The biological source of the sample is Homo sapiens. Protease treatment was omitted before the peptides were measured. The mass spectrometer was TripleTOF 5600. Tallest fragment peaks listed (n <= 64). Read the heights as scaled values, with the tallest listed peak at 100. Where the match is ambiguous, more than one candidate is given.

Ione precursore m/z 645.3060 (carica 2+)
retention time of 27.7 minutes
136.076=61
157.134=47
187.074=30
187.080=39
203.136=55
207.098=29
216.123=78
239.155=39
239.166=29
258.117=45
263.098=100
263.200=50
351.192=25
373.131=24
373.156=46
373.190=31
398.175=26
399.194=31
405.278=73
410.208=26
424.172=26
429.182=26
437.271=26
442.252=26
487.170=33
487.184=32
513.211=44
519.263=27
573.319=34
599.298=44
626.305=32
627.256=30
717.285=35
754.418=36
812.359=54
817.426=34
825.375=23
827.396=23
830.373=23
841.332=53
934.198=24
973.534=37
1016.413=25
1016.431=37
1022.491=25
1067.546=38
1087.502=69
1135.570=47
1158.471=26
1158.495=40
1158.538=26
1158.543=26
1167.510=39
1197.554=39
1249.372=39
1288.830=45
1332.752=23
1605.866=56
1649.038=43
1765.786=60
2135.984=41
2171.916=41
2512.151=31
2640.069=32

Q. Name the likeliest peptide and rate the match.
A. GEGETGWIEGAAI - 99%

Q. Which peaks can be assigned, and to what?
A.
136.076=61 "unassigned"
157.134=47 "unassigned"
187.074=30 "b2"
187.080=39 "unassigned"
203.136=55 "y2"
207.098=29 "unassigned"
216.123=78 "unassigned"
239.155=39 "unassigned"
239.166=29 "unassigned"
258.117=45 "unassigned"
263.098=100 "unassigned"
263.200=50 "unassigned"
351.192=25 "unassigned"
373.131=24 "b4"
373.156=46 "unassigned"
373.190=31 "unassigned"
398.175=26 "unassigned"
399.194=31 "unassigned"
405.278=73 "unassigned"
410.208=26 "unassigned"
424.172=26 "unassigned"
429.182=26 "unassigned"
437.271=26 "unassigned"
442.252=26 "unassigned"
487.170=33 "unassigned"
487.184=32 "unassigned"
513.211=44 "b6-H2O"
519.263=27 "unassigned"
573.319=34 "y6"
599.298=44 "unassigned"
626.305=32 "unassigned"
627.256=30 "unassigned"
717.285=35 "b7"
754.418=36 "unassigned"
812.359=54 "b8-H2O"
817.426=34 "unassigned"
825.375=23 "unassigned"
827.396=23 "unassigned"
830.373=23 "b8"
841.332=53 "unassigned"
934.198=24 "unassigned"
973.534=37 "unassigned"
1016.413=25 "unassigned"
1016.431=37 "b10"
1022.491=25 "unassigned"
1067.546=38 "unassigned"
1087.502=69 "b11"
1135.570=47 "unassigned"
1158.471=26 "unassigned"
1158.495=40 "b12"
1158.538=26 "unassigned"
1158.543=26 "unassigned"
1167.510=39 "unassigned"
1197.554=39 "unassigned"
1249.372=39 "unassigned"
1288.830=45 "unassigned"
1332.752=23 "unassigned"
1605.866=56 "unassigned"
1649.038=43 "unassigned"
1765.786=60 "unassigned"
2135.984=41 "unassigned"
2171.916=41 "unassigned"
2512.151=31 "unassigned"
2640.069=32 "unassigned"

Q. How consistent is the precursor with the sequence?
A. Taking 645.3040 as the calculated m/z, the error equals +3.0 ppm.

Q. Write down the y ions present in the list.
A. y2 and y6.

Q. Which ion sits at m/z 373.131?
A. The ion observed at m/z 373.131 is b4. It represents the first 4 residues (GEGE), charge 1+.